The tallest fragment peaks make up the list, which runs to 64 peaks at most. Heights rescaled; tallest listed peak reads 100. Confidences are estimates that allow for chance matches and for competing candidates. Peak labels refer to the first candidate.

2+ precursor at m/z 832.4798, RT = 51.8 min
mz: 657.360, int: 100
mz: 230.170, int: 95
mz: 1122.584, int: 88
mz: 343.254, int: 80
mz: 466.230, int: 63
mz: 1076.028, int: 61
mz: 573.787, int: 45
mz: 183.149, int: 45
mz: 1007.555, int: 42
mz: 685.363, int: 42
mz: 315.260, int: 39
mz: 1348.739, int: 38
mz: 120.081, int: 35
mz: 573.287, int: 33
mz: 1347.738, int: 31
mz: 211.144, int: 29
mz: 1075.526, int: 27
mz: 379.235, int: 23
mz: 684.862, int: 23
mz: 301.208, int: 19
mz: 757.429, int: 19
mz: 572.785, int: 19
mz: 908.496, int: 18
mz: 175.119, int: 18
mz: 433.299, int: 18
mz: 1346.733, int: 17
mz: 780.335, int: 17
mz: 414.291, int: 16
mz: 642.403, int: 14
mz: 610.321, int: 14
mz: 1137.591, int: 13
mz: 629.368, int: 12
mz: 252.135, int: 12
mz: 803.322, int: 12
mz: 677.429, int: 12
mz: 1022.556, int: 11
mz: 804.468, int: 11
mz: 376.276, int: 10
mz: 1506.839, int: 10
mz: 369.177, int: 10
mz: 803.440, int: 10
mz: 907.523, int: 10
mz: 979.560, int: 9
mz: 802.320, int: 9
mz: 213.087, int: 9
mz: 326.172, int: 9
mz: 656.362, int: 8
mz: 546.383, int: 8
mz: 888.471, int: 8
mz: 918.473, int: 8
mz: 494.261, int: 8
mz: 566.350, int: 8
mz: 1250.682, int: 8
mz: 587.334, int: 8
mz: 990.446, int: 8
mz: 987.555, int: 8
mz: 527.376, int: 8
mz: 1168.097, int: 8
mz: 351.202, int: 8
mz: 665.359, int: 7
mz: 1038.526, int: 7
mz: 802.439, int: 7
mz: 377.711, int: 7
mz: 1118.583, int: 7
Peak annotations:
  376.276 y1
  433.299 y2
  546.383 y3
  677.429 y4
  907.523 y6
  1022.556 y7
  1137.591 y8
  1250.682 y9
  301.208 b1
  414.291 b2
  527.376 b3
  642.403 b4
  757.429 b5
  888.471 b6
  1118.583 b8
  1346.733 y10-NH3
  230.170 tag ion
Sequence: [+229.1629]-AILDDMVMLGK[+229.1629] (probable)
Modifications: a TMT 6/10/11-plex tag on the N-terminus and a TMT 6/10/11-plex tag on K11 | Formula: C68[13C]8H132N14[15N]2O20S2 | Calculated mass: 1662.9454 Da | Intensity explained: 20% | Bonds covered: 10 of 10 | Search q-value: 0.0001 | Protein: Long-chain-fatty-acid--CoA ligase 6 (Acsl6, P33124) | Protein positions: 633-643 | Protein's organism: Rattus norvegicus | Residues whose order the peaks leave open: none

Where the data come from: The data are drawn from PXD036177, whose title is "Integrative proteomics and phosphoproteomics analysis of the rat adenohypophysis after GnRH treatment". The sample analysed here came from Rattus norvegicus. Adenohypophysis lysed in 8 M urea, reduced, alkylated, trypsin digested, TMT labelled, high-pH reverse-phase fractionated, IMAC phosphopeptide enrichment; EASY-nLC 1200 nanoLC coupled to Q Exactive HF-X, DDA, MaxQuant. The sample: material: adenohypophysis; multiplexed conditions: negative control and GnRH (gonadorelin) treated. The protease here was trypsin. Frag. method: HCD.